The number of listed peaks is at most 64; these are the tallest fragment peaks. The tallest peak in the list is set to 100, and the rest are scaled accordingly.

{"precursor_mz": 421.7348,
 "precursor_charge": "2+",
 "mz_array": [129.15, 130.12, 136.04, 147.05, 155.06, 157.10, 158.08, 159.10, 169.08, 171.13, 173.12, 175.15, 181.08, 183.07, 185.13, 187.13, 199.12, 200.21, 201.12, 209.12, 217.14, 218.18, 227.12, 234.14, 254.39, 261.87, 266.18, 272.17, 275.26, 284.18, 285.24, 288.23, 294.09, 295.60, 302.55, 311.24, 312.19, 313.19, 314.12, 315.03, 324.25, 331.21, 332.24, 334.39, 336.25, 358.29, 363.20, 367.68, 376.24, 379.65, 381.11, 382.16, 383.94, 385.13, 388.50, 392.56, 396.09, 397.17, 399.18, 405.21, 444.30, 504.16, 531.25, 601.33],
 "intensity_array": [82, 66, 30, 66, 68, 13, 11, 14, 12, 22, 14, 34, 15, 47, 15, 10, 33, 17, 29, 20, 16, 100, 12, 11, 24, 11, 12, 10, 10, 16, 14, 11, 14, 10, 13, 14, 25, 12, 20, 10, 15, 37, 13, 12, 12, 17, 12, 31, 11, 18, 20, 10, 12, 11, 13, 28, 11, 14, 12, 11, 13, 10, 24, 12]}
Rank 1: [-18.0106]-EAESLIAK [near certain]
Mods: dehydration on the N-terminus; Elemental formula: C37H63N9O13; Calculated mass: 841.4545 Da; Cleavages seen: 6 of 7; Protein match: T-complex protein 1 subunit beta (Cct2, P80314); Taxon: Mus musculus
Peak annotations: 129.15 -> y1-H2O, 147.05 -> y1, 155.06 -> a2, 183.07 -> b2, 201.12 -> y2-NH3, 218.18 -> y2, 284.18 -> a3, 294.09 -> b3-H2O, 312.19 -> b3, 331.21 -> y3, 381.11 -> b4-H2O, 399.18 -> b4, 444.30 -> y4, 531.25 -> y5

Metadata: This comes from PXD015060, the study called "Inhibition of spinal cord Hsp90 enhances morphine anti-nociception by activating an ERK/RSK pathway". organism=Mus musculus. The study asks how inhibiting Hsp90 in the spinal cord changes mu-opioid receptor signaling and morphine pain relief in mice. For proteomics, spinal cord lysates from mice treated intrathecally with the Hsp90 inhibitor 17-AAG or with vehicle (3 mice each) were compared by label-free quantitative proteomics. Experimental condition: material: spinal cord lysate; extract: SDS-PAGE gel slice, in-gel trypsin digest. Instrument for these spectra: Orbitrap Fusion Lumos. The fragment scans are low resolution (about ±0.5 m/z).